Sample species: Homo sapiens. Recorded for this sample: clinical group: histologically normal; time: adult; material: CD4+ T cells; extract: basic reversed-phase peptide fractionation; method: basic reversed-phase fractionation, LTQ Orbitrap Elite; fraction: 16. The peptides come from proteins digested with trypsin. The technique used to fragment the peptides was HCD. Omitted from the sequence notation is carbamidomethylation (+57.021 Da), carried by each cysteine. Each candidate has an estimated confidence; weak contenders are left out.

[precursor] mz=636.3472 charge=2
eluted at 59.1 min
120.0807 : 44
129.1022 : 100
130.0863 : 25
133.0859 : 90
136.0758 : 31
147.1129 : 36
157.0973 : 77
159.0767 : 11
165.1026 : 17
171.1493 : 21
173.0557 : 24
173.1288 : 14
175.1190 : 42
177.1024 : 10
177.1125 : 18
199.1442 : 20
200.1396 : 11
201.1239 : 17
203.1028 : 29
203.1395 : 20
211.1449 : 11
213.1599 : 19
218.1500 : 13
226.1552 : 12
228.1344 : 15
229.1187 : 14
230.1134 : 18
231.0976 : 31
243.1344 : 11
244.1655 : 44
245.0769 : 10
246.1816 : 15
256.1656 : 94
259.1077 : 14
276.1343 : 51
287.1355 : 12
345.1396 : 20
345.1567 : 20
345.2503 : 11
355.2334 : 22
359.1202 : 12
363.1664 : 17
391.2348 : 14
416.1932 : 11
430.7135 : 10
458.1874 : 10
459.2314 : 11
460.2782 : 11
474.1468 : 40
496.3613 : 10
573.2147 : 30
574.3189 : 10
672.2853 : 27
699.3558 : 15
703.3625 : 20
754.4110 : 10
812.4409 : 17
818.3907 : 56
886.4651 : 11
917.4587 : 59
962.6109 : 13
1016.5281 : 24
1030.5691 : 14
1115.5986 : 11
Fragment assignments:
m/z 147.1129: y1 +K
m/z 246.1816: y2 +V
m/z 345.2503: y3 +V
m/z 460.2782: y4 +D
m/z 574.3189: y5 +N
m/z 703.3625: y6 +E
m/z 818.3907: y7 +D
m/z 917.4587: y8 +V
m/z 459.2314: y8(2+)
m/z 1016.5281: y9 +V
m/z 1115.5986: y10 +V
m/z 157.0973: b1 +(+43.01)-L
m/z 256.1656: b2 +V
m/z 355.2334: b3 +V
m/z 130.0863: y1-NH3
m/z 129.1022: a1
m/z 359.1202: int(DEN)
m/z 458.1874: int(VDEN)
m/z 474.1468: int(DEND)
Best match: (+43.01)-LVVVDENDVVK
Estimated confidence: almost certain
Competing matches: -
PTMs: carbamylation on the N-terminus; Elemental formula: C55H94N14O20; Precursor mass error: +2.3 ppm; Protein's organism: Homo sapiens; Precursor neutral mass: 1270.680 Da; Stretches of unproven order: none